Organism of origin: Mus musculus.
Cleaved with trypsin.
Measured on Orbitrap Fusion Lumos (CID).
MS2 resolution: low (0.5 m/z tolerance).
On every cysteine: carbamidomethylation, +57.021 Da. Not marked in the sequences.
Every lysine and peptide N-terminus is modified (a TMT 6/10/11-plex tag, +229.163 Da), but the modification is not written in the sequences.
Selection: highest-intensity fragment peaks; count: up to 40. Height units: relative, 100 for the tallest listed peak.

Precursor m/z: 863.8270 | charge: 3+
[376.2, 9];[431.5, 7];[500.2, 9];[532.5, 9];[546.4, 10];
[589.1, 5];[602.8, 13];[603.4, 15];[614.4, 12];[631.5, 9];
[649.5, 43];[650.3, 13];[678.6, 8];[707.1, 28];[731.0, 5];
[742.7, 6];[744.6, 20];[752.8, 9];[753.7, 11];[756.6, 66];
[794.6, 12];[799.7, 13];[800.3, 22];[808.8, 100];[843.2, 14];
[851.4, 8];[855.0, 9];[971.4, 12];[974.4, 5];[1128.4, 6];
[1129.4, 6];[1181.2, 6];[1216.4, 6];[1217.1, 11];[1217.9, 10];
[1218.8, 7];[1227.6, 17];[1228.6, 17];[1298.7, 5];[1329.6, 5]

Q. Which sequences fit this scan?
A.
1. ANVKGYLGPEQLPDCLK	almost certain

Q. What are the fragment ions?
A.
  376.2 y1
  431.5 y5++
  546.4 b6++
  602.8 b7++
  631.5 b8++ or y3-H2O
  649.5 y3
  650.3 y3 M+1
  744.6 b10++
  799.7 b11-H2O++
  808.8 b11++
  971.4 b14++
  974.4 y6

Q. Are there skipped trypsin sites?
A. 1 in total, after K4.

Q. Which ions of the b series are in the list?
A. b6, b7, b10, b11 and b14.

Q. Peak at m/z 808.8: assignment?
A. m/z 808.8 is labelled b11++, which refers to the first 11 residues (ANVKGYLGPEQ), charge 2+.